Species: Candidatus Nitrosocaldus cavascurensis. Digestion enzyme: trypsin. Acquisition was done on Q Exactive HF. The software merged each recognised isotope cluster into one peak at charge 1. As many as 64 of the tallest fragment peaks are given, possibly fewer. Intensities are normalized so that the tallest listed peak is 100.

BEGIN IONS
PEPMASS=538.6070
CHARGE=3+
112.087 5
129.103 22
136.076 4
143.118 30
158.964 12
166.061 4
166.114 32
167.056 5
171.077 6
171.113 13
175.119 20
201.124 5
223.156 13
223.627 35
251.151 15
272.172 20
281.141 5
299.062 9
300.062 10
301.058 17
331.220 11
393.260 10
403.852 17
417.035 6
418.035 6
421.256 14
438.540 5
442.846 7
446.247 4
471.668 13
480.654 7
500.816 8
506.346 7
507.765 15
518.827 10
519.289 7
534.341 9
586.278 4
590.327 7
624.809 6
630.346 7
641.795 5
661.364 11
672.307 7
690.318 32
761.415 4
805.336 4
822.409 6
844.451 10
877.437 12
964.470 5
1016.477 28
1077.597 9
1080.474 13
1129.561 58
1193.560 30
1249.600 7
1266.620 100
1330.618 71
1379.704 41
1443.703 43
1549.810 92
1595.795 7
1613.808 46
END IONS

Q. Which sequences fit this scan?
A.
* GLLHIM[Oxidation]KDEDDRR - 99%

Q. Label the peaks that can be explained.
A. 112.087 -> imm(R-NH3), 143.118 -> a2, 166.114 -> y2(2+), 171.113 -> b2, 175.119 -> y1, 223.627 -> y3(2+), 281.141 -> y4(2+), 331.220 -> y2, 393.260 -> a4, 421.256 -> b4, 446.247 -> y3, 506.346 -> a5, 534.341 -> b5, 672.307 -> y5-H2O, 690.318 -> y5, 1016.477 -> y8-CH4SO, 1080.474 -> y8, 1129.561 -> y9-CH4SO, 1193.560 -> y9, 1266.620 -> y10-CH4SO, 1330.618 -> y10, 1379.704 -> y11-CH4SO, 1443.703 -> y11, 1613.808 -> precursor

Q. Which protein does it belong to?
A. Vacuolar iron transporter family protein (NCAV_0720, A0A2K5AQH0), residues 109 to 121.

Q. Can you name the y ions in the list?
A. y1, y2, y3, y4, y5, y8, y9, y10 and y11.

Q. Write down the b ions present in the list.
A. b2, b4 and b5.

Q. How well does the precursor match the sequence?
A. The theoretical m/z is 538.6070, which gives an error of 0.0 ppm.